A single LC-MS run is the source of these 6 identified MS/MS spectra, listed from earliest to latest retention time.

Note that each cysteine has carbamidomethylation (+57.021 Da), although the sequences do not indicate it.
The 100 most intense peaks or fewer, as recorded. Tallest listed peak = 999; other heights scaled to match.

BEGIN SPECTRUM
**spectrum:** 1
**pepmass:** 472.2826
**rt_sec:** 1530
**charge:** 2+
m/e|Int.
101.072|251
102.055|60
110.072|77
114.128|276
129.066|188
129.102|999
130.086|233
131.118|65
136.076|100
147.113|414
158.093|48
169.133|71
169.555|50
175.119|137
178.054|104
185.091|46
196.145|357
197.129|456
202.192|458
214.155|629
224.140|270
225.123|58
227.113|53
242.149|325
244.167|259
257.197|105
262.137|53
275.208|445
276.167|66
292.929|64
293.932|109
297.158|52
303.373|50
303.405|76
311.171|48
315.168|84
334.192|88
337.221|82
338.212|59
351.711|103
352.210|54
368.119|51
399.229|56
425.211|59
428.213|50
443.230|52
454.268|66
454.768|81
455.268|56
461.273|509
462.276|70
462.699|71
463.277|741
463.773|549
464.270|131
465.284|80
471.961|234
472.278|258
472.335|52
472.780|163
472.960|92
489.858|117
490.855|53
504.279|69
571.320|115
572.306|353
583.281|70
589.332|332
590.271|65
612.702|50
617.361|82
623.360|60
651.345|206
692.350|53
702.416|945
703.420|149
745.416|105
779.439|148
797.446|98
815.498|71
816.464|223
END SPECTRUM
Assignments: 101.072 (a1), 102.055 (E immonium), 129.102 (y1-H2O), 130.086 (y1-NH3), 147.113 (y1), 214.155 (a2), 224.140 (b2-H2O), 225.123 (b2-NH3), 242.149 (b2), 257.197 (y2-H2O), 275.208 (y2), 297.158 (int. GEK-H2O), 315.168 (int. GEK), 337.221 (b3-H2O), 338.212 (b3-NH3), 351.711 (y6++), 352.210 (y6++ isotope), 399.229 (b7++), 428.213 (int. LQGE), 461.273 (y4), 462.276 (y4 isotope), 463.277 (precursor-H2O++), 465.284 (b4-H2O), 571.320 (y5-H2O), 572.306 (y5-NH3), 589.332 (y5), 651.345 (b6-H2O), 702.416 (y6), 703.420 (y6 isotope), 779.439 (b7-H2O), 797.446 (b7), 815.498 (y7)
Leading candidate: QILQGEKK
Confidence in the match: very high, 99%
Modifications: none
Chemical formula: C41H74N12O13
Share of listed intensity explained: 57%
Bond coverage: 6 of 7
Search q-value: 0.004

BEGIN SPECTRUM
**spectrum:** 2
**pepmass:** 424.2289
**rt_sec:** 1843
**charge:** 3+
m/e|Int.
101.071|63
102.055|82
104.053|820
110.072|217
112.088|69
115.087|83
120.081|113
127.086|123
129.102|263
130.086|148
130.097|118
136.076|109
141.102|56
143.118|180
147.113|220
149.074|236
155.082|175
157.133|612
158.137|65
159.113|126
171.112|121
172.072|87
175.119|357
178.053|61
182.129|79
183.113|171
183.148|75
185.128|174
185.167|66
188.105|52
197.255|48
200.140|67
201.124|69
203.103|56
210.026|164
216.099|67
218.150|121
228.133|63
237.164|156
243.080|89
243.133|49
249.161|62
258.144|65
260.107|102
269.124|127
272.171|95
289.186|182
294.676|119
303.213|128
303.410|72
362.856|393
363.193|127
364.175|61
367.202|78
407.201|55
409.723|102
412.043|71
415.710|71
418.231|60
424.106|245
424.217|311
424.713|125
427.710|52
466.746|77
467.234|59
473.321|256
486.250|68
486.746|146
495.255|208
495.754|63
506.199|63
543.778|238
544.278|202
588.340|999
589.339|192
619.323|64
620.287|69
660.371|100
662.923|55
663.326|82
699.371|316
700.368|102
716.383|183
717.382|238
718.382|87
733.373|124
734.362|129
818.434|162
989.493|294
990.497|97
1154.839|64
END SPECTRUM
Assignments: 102.055 (E immonium), 112.088 (R-NH3 immonium), 127.086 (int. PG-CO), 143.118 (int. GL-CO), 155.082 (int. PG), 157.133 (a2), 158.137 (a2 isotope), 171.112 (int. GL), 172.072 (int. GN), 175.119 (y1), 185.128 (b2), 200.140 (y3-NH3++), 216.099 (int. NT), 237.164 (y4++), 269.124 (int. PGN), 294.676 (y5++), 303.213 (y2), 362.856 (y10+++), 363.193 (y10+++ isotope), 409.723 (y7++), 418.231 (precursor-H2O+++), 466.746 (y8++), 473.321 (y4), 486.250 (y9-H2O++), 486.746 (y9-NH3++), 495.255 (y9++), 495.754 (y9++ isotope), 543.778 (y10++), 544.278 (y10++ isotope), 588.340 (y5), 589.339 (y5 isotope), 699.371 (y6-H2O), 700.368 (y6-H2O isotope), 717.382 (y6), 718.382 (y6 isotope), 818.434 (y7), 989.493 (y9), 990.497 (y9 isotope)
Leading candidate: ALPGNTEDGLKR
Confidence in the match: very high, 99%
Modifications: none
Chemical formula: C53H91N17O19
Share of listed intensity explained: 53%
Bond coverage: 9 of 11
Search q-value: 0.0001

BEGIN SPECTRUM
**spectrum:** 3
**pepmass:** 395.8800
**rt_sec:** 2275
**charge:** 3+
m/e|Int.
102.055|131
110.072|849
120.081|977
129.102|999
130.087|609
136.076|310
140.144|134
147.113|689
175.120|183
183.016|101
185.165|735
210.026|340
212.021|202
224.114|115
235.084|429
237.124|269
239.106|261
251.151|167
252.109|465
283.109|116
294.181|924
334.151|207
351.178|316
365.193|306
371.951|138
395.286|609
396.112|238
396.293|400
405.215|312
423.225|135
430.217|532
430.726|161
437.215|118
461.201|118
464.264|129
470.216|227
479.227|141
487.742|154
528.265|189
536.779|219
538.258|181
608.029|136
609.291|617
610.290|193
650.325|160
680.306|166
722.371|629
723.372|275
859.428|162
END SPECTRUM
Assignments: 102.055 (E immonium), 110.072 (H immonium), 120.081 (F immonium), 129.102 (y1-H2O), 130.087 (y1-NH3), 147.113 (y1), 185.165 (a2), 224.114 (int. NH-CO), 251.151 (int. HL), 252.109 (int. NH), 294.181 (y2), 351.178 (int. VNH), 365.193 (int. NHL), 405.215 (y3-H2O), 423.225 (y3), 430.217 (y7++), 437.215 (int. HLAD), 464.264 (b4), 528.265 (y9-NH3++), 536.779 (y9++), 538.258 (y4), 609.291 (y5), 610.290 (y5 isotope), 722.371 (y6), 723.372 (y6 isotope), 859.428 (y7)
Leading candidate: LVNHLADEFK
Confidence in the match: very high, 99%
Modifications: none
Chemical formula: C54H84N14O16
Share of listed intensity explained: 68%
Bond coverage: 8 of 9
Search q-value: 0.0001

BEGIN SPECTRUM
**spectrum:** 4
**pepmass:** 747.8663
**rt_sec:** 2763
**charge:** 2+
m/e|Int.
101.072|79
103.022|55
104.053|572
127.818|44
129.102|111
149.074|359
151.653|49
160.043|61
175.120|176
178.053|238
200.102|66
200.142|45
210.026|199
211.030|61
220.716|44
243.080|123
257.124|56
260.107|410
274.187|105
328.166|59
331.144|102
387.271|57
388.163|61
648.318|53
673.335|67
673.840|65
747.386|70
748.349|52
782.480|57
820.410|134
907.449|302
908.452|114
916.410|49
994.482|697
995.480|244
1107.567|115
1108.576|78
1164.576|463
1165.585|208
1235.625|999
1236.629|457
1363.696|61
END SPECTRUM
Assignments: 101.072 (Q immonium), 104.053 (M immonium), 175.120 (y1), 200.102 (int. QA), 243.080 (b2-NH3), 257.124 (int. QAG), 260.107 (b2), 274.187 (y2), 331.144 (b3), 387.271 (y3), 388.163 (b4), 673.335 (y12-H2O++), 673.840 (y12-H2O++ isotope), 820.410 (y6), 907.449 (y7), 908.452 (y7 isotope), 994.482 (y8), 995.480 (y8 isotope), 1107.567 (y9), 1108.576 (y9 isotope), 1164.576 (y10), 1165.585 (y10 isotope), 1235.625 (y11), 1236.629 (y11 isotope), 1363.696 (y12)
Leading candidate: MQAGLSSCCLLVR
Confidence in the match: very high, 99%
Modifications: only the fixed ones
Chemical formula: C60H107N19O19S3
Share of listed intensity explained: 78%
Bond coverage: 10 of 12
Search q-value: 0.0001

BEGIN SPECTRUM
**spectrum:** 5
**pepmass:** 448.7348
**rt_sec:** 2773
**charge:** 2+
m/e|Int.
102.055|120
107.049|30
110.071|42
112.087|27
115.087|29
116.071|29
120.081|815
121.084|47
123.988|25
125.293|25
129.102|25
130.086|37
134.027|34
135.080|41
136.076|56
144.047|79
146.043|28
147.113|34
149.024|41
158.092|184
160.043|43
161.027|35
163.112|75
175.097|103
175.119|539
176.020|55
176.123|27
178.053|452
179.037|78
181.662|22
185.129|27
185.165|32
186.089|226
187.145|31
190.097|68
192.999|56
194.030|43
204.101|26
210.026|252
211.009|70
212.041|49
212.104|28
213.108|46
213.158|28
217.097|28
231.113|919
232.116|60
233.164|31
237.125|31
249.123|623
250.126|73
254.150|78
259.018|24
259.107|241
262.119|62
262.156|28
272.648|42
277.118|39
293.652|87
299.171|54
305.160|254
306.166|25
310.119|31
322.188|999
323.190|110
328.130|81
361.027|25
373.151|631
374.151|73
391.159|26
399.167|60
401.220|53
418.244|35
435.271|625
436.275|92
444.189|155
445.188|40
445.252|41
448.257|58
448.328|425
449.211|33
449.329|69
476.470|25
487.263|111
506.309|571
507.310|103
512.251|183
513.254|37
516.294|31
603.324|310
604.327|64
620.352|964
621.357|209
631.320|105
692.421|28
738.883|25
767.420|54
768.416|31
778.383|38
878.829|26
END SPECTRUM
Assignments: 102.055 (a1), 112.087 (R-NH3 immonium), 120.081 (F immonium), 121.084 (F immonium isotope), 158.092 (y1-NH3), 175.119 (y1), 176.123 (y1 isotope), 185.129 (int. AI), 186.089 (int. NA), 249.123 (a2), 250.126 (a2 isotope), 259.107 (b2-H2O), 262.119 (int. FN), 277.118 (b2), 299.171 (int. NAI), 305.160 (y2-NH3), 306.166 (y2-NH3 isotope), 322.188 (y2), 323.190 (y2 isotope), 373.151 (b3-H2O), 374.151 (b3-H2O isotope), 391.159 (b3), 418.244 (y3-NH3), 435.271 (y3), 436.275 (y3 isotope), 444.189 (b4-H2O), 445.188 (b4-H2O isotope), 506.309 (y4), 507.310 (y4 isotope), 603.324 (y5-NH3), 604.327 (y5-NH3 isotope), 620.352 (y5), 621.357 (y5 isotope), 767.420 (y6)
Leading candidate: EFNAIFR
Confidence in the match: very high, 99%
Modifications: none
Chemical formula: C42H61N11O11
Share of listed intensity explained: 63%
Bond coverage: 6 of 6
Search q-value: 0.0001

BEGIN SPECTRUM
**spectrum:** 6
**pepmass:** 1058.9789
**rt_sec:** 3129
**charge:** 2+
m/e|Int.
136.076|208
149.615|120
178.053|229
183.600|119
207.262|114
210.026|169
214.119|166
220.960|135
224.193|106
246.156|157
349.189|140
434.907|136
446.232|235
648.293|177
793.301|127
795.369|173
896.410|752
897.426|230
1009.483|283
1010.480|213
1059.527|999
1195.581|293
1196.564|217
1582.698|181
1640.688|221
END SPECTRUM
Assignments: 136.076 (Y immonium), 214.119 (b3), 246.156 (y2), 446.232 (y4), 648.293 (y6), 795.369 (y7), 896.410 (y8), 1009.483 (y9), 1010.480 (y9 isotope), 1195.581 (y10), 1582.698 (y14)
Leading candidate: VGGYTGGSNEWITFSDAEAR
Confidence in the match: high, 90%
Modifications: none
Chemical formula: C92H133N25O33
Share of listed intensity explained: 48%
Bond coverage: 9 of 19
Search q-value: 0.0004

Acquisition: Enzyme: trypsin. Mass spectrometer Q Exactive, fragmentation HCD.